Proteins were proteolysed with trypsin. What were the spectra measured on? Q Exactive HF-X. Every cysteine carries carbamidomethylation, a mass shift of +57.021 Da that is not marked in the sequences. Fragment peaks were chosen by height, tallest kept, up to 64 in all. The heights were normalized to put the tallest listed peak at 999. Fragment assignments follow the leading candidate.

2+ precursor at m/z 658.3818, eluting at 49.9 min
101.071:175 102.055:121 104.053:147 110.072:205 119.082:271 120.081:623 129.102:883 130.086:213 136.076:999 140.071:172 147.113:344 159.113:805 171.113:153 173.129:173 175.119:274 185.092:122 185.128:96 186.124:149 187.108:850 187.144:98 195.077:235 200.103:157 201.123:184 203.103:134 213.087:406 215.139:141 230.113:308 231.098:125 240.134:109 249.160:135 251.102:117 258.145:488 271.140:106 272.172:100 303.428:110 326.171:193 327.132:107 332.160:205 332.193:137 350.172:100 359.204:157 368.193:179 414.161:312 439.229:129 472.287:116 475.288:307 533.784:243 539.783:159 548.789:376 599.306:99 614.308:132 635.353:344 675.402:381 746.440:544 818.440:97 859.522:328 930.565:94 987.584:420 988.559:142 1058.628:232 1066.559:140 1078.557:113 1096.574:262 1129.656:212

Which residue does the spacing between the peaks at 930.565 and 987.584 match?
The interval measures 57.019 and matches glycine (G), residue mass 57.021.

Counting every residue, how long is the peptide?
A total of 14 residues.

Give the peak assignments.
147.113 y1
475.288 y4
675.402 y6
746.440 y7
859.522 y8
930.565 y9
987.584 y10
1058.628 y11
1129.656 y12
187.108 b2
258.145 b3
129.102 y1-H2O
130.086 y1-NH3
240.134 b3-H2O
368.193 b5-H2O
439.229 b6-H2O
159.113 a2
200.103 AAG internal
271.140 AAGA internal
101.071 immonium Q

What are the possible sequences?
- SVAAGALASLSQLK	confident

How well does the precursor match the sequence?
Compared with the calculated m/z (658.3826), the error amounts to -1.3 ppm.

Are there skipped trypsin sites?
It has none.

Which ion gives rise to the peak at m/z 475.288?
m/z 475.288: y4, the last 4 residues (SQLK), charge 1+.

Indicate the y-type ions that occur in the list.
y1, y4, y6, y7, y8, y9, y10, y11 and y12.